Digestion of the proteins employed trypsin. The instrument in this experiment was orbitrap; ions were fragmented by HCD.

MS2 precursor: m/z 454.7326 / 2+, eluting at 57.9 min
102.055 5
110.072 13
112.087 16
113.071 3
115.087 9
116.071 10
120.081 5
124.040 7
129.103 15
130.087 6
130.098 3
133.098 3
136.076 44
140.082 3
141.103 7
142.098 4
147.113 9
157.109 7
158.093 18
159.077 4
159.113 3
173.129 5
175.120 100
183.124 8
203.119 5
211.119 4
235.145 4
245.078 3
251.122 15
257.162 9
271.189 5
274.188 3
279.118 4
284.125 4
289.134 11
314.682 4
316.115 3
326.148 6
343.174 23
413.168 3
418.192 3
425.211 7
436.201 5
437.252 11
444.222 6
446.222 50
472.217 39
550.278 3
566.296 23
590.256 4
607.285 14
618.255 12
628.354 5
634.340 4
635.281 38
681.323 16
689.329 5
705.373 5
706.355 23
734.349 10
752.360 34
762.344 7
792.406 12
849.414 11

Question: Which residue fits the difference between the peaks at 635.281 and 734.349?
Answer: Here the gap is 99.068, a match for valine (V) with its residue mass of 99.068.

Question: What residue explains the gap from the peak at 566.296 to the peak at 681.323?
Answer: A residue mass of 115.027, that of aspartate (D), matches the observed gap of 115.027.

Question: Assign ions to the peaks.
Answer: {"175.120": "y1+", "274.188": "y2+", "437.252": "y3+", "566.296": "y4+", "681.323": "y5+", "752.360": "y6+", "343.174": "b3+", "472.217": "b4+", "635.281": "b5+", "734.349": "b6+", "157.109": "y1-H2O+", "158.093": "y1-NH3+", "257.162": "y2-NH3+", "211.119": "b2-NH3+", "326.148": "b3-NH3+", "618.255": "b5-NH3+", "444.222": "a4+", "607.285": "a5+", "706.355": "a6+", "446.222": "p-NH3++", "245.078": "int(DE)", "316.115": "int(ADE)", "102.055": "imm. E", "112.087": "imm. R-NH3", "136.076": "imm. Y"}

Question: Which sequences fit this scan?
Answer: RADEYVR
ID confidence: almost certain

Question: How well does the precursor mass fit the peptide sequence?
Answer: The calculated value is m/z 454.7329, and the resulting error is -0.6 ppm.

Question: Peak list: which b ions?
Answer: b3, b4, b5 and b6.